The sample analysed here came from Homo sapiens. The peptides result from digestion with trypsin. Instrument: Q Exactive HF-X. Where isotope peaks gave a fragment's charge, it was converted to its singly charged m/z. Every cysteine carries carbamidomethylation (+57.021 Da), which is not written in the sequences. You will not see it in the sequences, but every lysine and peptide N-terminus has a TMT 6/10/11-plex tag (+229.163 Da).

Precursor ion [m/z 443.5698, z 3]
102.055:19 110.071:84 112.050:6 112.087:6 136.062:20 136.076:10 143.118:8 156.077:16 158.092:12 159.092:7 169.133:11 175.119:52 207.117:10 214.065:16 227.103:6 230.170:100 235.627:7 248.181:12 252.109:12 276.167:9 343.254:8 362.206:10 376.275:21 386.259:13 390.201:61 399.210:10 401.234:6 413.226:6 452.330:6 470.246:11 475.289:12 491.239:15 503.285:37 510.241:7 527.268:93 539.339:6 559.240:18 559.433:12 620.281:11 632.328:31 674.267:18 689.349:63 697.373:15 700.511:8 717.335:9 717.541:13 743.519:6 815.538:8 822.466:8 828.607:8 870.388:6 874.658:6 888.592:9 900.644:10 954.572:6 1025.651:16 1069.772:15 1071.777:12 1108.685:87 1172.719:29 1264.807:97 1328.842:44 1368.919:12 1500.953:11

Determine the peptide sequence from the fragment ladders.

For precursor m/z 443.5698 and charge 3+: neutral mass 1327.688 Da.

y ladder, read from the C-terminal end, beginning with water plus a proton (19.018):
y1 175.119: +156.101 = R
y2 276.167: +101.048 = T
y3 413.226: +137.059 = H
y4 470.246: +57.020 = G
y5 527.268: +57.022 = G
y7 697.373: +170.105 = possibly A + V, or G + L/I (order not shown)
Taking the last y ion from MH+ leaves 631.32 = a gap, left open

b ions read from the N-terminal end; the starting point is a proton (1.007):
b1 390.201: +389.194 = C(+57.02) with the terminal +229.16
b2 503.285: +113.084 = L/I
b3 632.328: +129.043 = E
b4 689.349: +57.021 = G

The complement of y 527.268 lies 113.09 from b 689.349: L/I

Peptide match CLEGIGGHTR; calc. mass 1327.687 Da. Caveat: nothing in these steps tells L from I.

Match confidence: high
Ion assignments:
y1 175.119
y2 276.167
y3 413.226
y3^2+ 207.117
y4 470.246
y4^2+ 235.627
y5 527.268
y7 697.373
b1 390.201
b2 503.285
b3 632.328
b4 689.349
y1-NH3 158.092
y5-NH3 510.241
a1 362.206
a2 475.289
internal GGH 252.109
immonium E 102.055
immonium H 110.071
immonium R-NH3 112.087
intact tag 230.170